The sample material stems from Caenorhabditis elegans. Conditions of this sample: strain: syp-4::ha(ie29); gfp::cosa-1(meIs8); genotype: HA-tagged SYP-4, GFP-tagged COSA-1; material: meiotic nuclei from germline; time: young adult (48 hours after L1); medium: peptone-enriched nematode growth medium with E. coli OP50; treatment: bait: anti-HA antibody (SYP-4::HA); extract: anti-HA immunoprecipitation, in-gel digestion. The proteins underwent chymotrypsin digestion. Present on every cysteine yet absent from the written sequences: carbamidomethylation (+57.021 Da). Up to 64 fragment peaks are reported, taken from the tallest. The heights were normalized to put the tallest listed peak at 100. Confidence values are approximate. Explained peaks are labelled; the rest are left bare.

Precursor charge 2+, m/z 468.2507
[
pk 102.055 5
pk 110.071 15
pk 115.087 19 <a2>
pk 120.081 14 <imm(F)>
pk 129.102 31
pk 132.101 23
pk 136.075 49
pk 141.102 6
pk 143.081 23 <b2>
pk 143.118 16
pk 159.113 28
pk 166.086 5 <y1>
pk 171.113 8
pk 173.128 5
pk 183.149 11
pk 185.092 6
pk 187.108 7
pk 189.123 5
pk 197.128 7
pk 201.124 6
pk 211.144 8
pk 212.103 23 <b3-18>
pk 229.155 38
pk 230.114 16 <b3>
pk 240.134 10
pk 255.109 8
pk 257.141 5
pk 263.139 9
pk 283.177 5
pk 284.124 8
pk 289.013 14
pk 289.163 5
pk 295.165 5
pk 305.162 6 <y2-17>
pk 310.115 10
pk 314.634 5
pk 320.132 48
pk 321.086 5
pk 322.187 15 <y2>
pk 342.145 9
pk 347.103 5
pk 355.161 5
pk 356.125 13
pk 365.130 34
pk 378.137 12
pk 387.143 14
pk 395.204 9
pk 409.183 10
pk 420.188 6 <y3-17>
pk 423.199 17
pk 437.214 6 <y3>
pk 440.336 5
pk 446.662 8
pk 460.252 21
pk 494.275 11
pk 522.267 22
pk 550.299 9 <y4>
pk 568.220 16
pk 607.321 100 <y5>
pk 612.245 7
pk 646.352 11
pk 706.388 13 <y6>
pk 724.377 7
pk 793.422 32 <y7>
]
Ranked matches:
1) AASVGIDRF 0.99
PTMs: none | Formula: C41H66N12O13 | Calculated monoisotopic mass: 934.4872 Da | Cleavages seen: 7 of 8 | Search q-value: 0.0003 | Protein match: WD repeat-containing protein 74 (CELE_T06E6.1, O45757) | Position in protein: 270-278 | Species: Caenorhabditis elegans | Observed mass: 934.487 Da | Residues the ladder does not order: none